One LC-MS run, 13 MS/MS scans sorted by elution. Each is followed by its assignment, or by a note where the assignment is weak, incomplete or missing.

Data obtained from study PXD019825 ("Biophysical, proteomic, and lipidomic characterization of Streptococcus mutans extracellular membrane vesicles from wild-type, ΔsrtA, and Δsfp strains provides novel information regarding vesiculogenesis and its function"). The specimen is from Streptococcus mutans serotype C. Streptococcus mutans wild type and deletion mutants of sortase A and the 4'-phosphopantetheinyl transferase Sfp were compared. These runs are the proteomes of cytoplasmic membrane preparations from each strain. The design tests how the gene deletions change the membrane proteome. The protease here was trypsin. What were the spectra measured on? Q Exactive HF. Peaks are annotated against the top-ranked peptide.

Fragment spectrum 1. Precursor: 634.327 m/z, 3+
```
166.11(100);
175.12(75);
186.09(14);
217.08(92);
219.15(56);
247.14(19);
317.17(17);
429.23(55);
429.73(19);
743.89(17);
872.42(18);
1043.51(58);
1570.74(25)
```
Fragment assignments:
175.12 → y1
166.11 → y2(2+)
429.23 → y7(2+)
247.14 → b2
1043.51 → b9
219.15 → a2
Possible identities:
1. VFGIERPEDVTPNDRR picked at isotope +1 (confidence 0.90)

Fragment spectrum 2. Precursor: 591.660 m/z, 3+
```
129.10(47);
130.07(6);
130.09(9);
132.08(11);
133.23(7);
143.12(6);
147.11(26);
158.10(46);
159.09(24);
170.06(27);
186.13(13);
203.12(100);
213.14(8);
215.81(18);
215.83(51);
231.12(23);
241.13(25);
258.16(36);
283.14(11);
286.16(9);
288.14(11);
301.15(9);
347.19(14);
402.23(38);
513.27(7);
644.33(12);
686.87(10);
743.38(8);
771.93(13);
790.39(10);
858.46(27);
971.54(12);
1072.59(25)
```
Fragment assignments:
147.11 → y1
402.23 → y4
644.33 → y6
858.46 → y8
971.54 → y9
1072.59 → y10
686.87 → y13(2+)
771.93 → y15(2+)
231.12 → b2
288.14 → b3
129.10 → y1-18
130.09 → y1-17
513.27 → y5-17
203.12 → a2
301.15 → internal-N[Deamidated]GK
Possible identities:
1. MVGLN[Deamidated]GKTITINQPSAK (confidence 0.90)

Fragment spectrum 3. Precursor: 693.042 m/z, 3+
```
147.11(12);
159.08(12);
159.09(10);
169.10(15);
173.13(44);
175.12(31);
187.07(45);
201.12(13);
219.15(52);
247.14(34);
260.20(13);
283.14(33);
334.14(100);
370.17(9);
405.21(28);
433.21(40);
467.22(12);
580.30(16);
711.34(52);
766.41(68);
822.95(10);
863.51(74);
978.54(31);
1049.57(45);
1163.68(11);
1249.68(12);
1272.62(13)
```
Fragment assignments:
147.11 → y1
260.20 → y2
863.51 → y7
978.54 → y8
1049.57 → y9
1249.68 → y11
766.41 → y14(2+)
822.95 → y15(2+)
187.07 → b2
334.14 → b3
433.21 → b4
159.08 → a2
405.21 → a4
169.10 → internal-PA
173.13 → internal-SL-28
201.12 → internal-SL
219.15 → internal-FV-28
247.14 → internal-FV
283.14 → internal-PAN
370.17 → internal-PANS
Possible identities:
1. GEFVIPANSLAN[Deamidated]NRGYLLK (confidence 0.95)

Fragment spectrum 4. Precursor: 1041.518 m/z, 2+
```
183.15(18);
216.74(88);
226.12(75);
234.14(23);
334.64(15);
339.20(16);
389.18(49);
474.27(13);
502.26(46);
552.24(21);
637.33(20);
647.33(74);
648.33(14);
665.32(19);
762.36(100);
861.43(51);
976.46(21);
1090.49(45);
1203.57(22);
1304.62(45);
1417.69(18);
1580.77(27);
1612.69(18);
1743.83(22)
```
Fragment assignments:
234.14 → y2
647.33 → y6
762.36 → y7
861.43 → y8
976.46 → y9
1090.49 → y10
1203.57 → y11
1304.62 → y12
1580.77 → y14
1743.83 → y15
339.20 → b3
502.26 → b4
665.32 → b5
1417.69 → b12-18
183.15 → a2
474.27 → a4
637.33 → a5
226.12 → internal-PQ
389.18 → internal-PQY
552.24 → internal-PQYY
Possible identities:
1. LPQYYLTLNDVN[Deamidated]GENISK (confidence 0.99)

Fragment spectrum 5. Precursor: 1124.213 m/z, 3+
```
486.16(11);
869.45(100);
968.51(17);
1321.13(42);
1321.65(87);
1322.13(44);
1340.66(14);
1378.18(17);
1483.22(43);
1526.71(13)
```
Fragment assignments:
869.45 → y7
968.51 → y8
1340.66 → y12
1321.65 → y24(2+)
1378.18 → y25(2+)
1483.22 → y27(2+)
486.16 → b5-17
Possible identities:
1. SGM[Oxidation]NPLITNSLVN[Deamidated]RTDDNAETAAVPSYSFIR (confidence 0.20)
2. SGM[Oxidation]NPLITN[Deamidated]SLVNRTDDNAETAAVPSYSFIR (confidence 0.20)
3. SGM[Oxidation]NPLITNSLVNRTDDN[Deamidated]AETAAVPSYSFIR (confidence 0.15)
The doubt is over which residue is modified.

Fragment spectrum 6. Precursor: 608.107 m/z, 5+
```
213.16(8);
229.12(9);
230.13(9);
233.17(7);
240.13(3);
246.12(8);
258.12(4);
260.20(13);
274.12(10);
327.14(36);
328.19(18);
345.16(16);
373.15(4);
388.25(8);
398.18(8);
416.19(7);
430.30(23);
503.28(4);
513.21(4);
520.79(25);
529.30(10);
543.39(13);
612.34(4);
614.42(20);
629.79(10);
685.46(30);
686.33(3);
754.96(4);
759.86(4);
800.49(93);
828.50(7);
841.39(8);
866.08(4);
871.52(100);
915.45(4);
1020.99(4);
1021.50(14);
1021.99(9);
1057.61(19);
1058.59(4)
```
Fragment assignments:
388.25 → y3
503.28 → y4
629.79 → y10(2+)
686.33 → y11(2+)
759.86 → y12(2+)
841.39 → y13(2+)
1020.99 → y16(2+)
866.08 → y21(3+)
213.16 → b2
328.19 → b3
Possible identities:
1. VIDLPSDQKPYVYFIFAQDQKDLQK + a calcium ion in place of two protons (+37.947 Da) (site open) (confidence 0.40)

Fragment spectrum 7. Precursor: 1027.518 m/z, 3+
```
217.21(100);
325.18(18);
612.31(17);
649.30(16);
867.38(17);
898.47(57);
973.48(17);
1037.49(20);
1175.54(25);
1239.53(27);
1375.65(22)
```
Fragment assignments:
649.30 → y6
867.38 → y8
1037.49 → y10
1239.53 → y12
898.47 → b9
973.48 → y10-64
1175.54 → y12-64
1375.65 → y14-64
325.18 → internal-PVQ
Possible identities:
1. VGVKEAGAWPVQFGTITVSDGIAM[Oxidation]GTQGMR picked at isotope +1 (confidence 0.55)

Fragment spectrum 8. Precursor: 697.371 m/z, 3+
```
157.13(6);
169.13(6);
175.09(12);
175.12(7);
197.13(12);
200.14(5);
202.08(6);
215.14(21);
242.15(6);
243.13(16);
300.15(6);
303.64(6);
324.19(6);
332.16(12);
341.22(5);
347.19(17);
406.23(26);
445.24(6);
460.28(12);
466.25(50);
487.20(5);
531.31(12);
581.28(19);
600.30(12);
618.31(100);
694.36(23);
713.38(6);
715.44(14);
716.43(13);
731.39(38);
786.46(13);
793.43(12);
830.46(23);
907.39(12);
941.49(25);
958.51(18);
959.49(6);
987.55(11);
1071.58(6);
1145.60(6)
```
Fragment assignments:
347.19 → y3
460.28 → y4
531.31 → y5
715.44 → y7
786.46 → y8
987.55 → y10
1145.60 → y12
243.13 → b2
324.19 → b3-18
215.14 → a2
300.15 → internal-VEA
Possible identities:
1. ELVEASMIASANSAAIALAEK picked at isotope +1 (confidence 0.90)

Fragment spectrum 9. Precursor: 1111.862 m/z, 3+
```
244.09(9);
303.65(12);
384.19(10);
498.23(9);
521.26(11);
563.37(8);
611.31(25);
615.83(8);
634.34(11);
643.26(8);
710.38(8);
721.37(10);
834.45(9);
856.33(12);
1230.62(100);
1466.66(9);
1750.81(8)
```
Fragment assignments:
521.26 → y5
634.34 → y6
721.37 → y7
834.45 → y8
1230.62 → y12
615.83 → y12(2+)
244.09 → b2
643.26 → b6
856.33 → b8-17
1466.66 → b14-17
384.19 → internal-PSAQ
498.23 → internal-PSAQN
611.31 → internal-PSAQNL
Possible identities:
1. NEDGNLTEPSAQNLVYDLEPNANLSLTTDGK picked at isotope +1 (confidence 0.45)
2. NEDGNLTEPSAQN[Deamidated]LVYDLEPNANLSLTTDGK (confidence 0.05)
3. NEDGN[Deamidated]LTEPSAQNLVYDLEPNANLSLTTDGK (confidence 0.05)
The extra dalton could be deamidation or an isotope peak.

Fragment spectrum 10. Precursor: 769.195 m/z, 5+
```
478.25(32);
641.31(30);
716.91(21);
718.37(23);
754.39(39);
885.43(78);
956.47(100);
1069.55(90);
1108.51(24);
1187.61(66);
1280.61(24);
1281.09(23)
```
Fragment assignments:
478.25 → y4
641.31 → y5
754.39 → y6
885.43 → y7
956.47 → y8
1069.55 → y9
1187.61 → b10
1280.61 → b22(2+)
Possible identities:
1. VLAYRPMVQEVLDENDTKTNENLVLAMIYTETK picked at isotope +1 (confidence 0.85)

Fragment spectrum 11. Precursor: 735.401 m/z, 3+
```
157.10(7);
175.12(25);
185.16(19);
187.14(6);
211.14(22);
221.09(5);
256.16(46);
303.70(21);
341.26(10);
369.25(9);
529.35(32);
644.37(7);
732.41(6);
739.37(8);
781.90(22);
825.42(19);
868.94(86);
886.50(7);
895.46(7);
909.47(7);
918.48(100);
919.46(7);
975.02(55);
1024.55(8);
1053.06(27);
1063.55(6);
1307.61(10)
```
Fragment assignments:
175.12 → y1
529.35 → y4
644.37 → y5
886.50 → y7
781.90 → y14(2+)
825.42 → y15(2+)
868.94 → y16(2+)
918.48 → y17(2+)
975.02 → y18(2+)
1024.55 → y19(2+)
1053.06 → y20(2+)
157.10 → b2
256.16 → b3
369.25 → b4
909.47 → y17-18(2+)
341.26 → a4
Possible identities:
1. VGVIVSSGIGGLQELEDQIIR and a sodium ion in place of a proton (+21.982 Da), position not fixed by the fragments (confidence 0.90)

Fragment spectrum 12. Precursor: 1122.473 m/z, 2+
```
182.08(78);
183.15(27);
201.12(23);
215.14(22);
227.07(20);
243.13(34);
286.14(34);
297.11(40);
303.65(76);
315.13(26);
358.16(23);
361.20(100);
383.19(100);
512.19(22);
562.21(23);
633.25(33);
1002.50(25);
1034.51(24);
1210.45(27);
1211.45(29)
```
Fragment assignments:
182.08 → y1
297.11 → y2
1034.51 → y9
562.21 → b6
633.25 → b7
1210.45 → b13
286.14 → internal-IGD
383.19 → internal-DPIG
1211.45 → b13 iso1
Possible identities:
1. N[Deamidated]SSSGQASSSSNDPIGDILEDY (confidence 0.40)
2. NSSSGQ[Deamidated]ASSSSNDPIGDILEDY (confidence 0.15)
The doubt is over which residue is modified.

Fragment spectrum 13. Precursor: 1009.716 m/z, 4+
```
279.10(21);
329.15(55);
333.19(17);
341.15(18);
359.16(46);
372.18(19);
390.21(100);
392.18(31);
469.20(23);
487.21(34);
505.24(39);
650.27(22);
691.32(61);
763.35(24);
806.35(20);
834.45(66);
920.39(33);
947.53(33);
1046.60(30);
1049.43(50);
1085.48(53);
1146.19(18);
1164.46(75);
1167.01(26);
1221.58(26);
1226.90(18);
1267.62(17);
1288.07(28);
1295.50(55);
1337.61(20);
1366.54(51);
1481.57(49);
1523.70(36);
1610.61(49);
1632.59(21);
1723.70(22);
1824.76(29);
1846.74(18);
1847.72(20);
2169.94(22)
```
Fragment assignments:
333.19 → y2
390.21 → y3
505.24 → y4
691.32 → y5
806.35 → y6
920.39 → y7
1049.43 → y8
1164.46 → y9
1295.50 → y10
1366.54 → y11
1481.57 → y12
1632.59 → y13
1846.74 → y15
2169.94 → y18
1085.48 → y18(2+)
1167.01 → y19(2+)
1288.07 → y21(2+)
1337.61 → y22(2+)
1146.19 → y28(3+)
359.16 → b4
487.21 → b5
341.15 → b4-18
469.20 → b5-18
279.10 → internal-DY
329.15 → internal-AEQ
372.18 → internal-IEE
392.18 → internal-IDY
Possible identities:
1. SAAEQIDYIEELVNKYPIITIEDAMDENDWDGWK with a sodium ion in place of a proton (+21.982 Da) (unlocalised) (confidence 0.90)